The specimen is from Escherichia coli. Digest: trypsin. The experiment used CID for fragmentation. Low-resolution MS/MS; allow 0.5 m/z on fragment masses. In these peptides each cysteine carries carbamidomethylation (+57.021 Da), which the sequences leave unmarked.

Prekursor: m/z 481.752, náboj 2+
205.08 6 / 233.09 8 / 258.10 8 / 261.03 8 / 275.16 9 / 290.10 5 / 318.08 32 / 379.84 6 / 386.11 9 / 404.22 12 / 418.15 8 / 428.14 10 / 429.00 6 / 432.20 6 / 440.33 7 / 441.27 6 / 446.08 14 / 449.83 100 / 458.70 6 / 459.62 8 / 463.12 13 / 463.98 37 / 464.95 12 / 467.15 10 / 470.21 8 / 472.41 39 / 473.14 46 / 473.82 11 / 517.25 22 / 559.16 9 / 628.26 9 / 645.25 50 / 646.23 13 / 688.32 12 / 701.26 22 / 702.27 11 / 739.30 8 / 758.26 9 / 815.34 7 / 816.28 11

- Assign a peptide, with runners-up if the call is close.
  M[Oxidation]GIQLEQK
Confidence: very high, 99%

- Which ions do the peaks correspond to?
  b2 = 205.08 | y2-NH3 = 258.10 | y2 = 275.16 | a3 = 290.10 | b3 = 318.08 | y6++ = 379.84 | y3-H2O = 386.11 | y3 = 404.22 | a4 = 418.15 | b4-H2O = 428.14 | b4 = 446.08 | precursor-H2O++ = 473.14 | y4 = 517.25 | b5 = 559.16 | y5-NH3 = 628.26 | y5 = 645.25 | y5 M+1 = 646.23 | b6 = 688.32 | y6 = 758.26 | y7 = 815.34 | b7 = 816.28